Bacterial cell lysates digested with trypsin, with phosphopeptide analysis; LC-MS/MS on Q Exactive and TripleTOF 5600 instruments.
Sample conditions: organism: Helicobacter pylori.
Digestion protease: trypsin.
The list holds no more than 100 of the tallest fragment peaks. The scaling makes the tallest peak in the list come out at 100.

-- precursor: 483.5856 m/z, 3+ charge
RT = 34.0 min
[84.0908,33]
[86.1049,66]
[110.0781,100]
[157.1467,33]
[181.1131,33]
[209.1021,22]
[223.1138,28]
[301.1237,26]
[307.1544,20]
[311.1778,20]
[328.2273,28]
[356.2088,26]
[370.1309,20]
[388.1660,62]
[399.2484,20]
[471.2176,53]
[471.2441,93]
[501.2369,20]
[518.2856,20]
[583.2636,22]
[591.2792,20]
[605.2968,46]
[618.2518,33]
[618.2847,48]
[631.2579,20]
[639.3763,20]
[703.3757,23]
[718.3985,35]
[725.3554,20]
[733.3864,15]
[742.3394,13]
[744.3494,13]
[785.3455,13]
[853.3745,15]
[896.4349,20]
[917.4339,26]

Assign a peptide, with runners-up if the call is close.
RAGADM[Oxidation]IISYHAK (prob. 99%)

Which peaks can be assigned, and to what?
ion	m/z
b6-NH3++	301.12
b4	356.21
SYH internal	388.17
b5	471.24
y4-NH3	501.24
y4	518.29
y5	605.30
b6	618.25
y6	718.40

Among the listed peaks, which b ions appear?
b4, b5 and b6.